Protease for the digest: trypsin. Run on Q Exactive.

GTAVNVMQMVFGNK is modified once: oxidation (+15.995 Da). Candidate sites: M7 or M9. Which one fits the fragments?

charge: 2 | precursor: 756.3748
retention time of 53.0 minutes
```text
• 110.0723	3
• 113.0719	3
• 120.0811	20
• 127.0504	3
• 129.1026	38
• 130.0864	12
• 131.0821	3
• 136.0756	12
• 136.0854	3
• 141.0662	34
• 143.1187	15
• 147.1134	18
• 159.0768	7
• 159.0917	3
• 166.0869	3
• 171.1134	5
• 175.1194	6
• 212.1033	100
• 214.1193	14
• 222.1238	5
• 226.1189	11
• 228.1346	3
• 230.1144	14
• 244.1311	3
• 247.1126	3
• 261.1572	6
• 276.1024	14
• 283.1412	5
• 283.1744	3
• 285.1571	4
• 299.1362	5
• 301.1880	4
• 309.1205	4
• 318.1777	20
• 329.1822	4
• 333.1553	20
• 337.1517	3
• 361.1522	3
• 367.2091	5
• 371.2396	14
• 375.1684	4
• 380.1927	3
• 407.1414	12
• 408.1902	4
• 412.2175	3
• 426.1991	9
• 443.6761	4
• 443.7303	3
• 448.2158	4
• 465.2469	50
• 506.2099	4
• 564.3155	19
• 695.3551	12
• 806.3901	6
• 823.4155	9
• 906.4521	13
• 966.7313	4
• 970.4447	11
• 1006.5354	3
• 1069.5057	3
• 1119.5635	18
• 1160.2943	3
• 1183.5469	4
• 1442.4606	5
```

M7 is the modified position, so the peptide reads GTAVNVM[Oxidation]QMVFGNK. When tested against y(6) at 695.3551 and y(7) at 823.4155, the placement at M7 holds and the placement at M9 does not.

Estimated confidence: 99%
Assigned peaks: y(1) 147.1134, y(2) 261.1572, y(3) 318.1777, y(4) 465.2469, y(5) 564.3155, y(6) 695.3551, y(7) 823.4155, y(8) 970.4447, b(2) 159.0768, b(3) 230.1144, b(4) 329.1822, y(1)-H2O 129.1026, y(1)-NH3 130.0864, y(2)-NH3 244.1311, y(4)-NH3 448.2158, y(7)-NH3 806.3901, y(8)-CH4SO 906.4521, y(10)-CH4SO 1119.5635, b(2)-H2O 141.0662, b(3)-H2O 212.1033, b(5)-NH3 426.1991, a(2) 131.0821, a(4) 301.1880, int(AV-CO) 143.1187, int(AV) 171.1134, int(VN) 214.1193, int(VM[Oxidation]) 247.1126, int(M[Oxidation]Q) 276.1024, int(AVN) 285.1571, int(NVM[Oxidation]) 361.1522, int(VM[Oxidation]Q) 375.1684, int(M[Oxidation]QM) 407.1414, int(VM[Oxidation]QM) 506.2099, Imm-F 120.0811